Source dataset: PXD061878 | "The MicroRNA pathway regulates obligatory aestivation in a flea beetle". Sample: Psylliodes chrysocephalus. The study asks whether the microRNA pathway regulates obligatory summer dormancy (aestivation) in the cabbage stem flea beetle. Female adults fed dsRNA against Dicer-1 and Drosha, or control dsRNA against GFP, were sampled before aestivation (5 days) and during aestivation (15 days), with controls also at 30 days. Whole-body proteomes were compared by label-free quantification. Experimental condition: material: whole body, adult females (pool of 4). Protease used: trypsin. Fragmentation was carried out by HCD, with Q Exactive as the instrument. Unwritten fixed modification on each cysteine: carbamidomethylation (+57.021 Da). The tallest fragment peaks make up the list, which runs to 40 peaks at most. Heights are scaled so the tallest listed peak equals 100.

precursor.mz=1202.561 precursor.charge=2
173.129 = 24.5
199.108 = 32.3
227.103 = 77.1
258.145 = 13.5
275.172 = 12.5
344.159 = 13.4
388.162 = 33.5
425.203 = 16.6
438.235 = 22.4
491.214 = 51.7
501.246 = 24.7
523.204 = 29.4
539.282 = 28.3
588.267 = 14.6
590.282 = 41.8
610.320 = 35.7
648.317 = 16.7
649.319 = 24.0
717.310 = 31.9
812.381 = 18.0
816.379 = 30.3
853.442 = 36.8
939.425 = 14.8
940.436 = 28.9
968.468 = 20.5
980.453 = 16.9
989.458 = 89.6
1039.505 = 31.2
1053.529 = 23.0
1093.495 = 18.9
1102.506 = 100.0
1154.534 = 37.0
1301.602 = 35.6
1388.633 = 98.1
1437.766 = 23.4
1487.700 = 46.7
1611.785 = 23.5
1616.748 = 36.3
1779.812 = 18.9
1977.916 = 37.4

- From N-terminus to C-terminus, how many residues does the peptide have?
  22 residues long.

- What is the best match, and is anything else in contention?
  SIPEPTYEVSFDADSGVATYQK - almost certain, 99%

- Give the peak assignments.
  173.129: a2; 199.108: internal PT; 227.103: internal PE; 258.145: y2-NH3; 275.172: y2; 425.203: internal PEPT; 438.235: y3; 491.214: internal EPTY; 539.282: y4; 588.267: internal PEPTY; 590.282: internal PTYEV; 610.320: y5; 717.310: internal PEPTYE; 853.442: y8; 968.468: y9; 980.453: y18-H2O²⁺; 989.458: y18²⁺; 1039.505: y10; 1093.495: y20-H2O²⁺; 1102.506: y20²⁺; 1154.534: y11; 1301.602: y12; 1388.633: y13; 1487.700: y14; 1616.748: y15; 1779.812: y16; 1977.916: y18

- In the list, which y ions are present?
  y2, y3, y4, y5, y8, y9, y10, y11, y12, y13, y14, y15, y16, y18 and y20.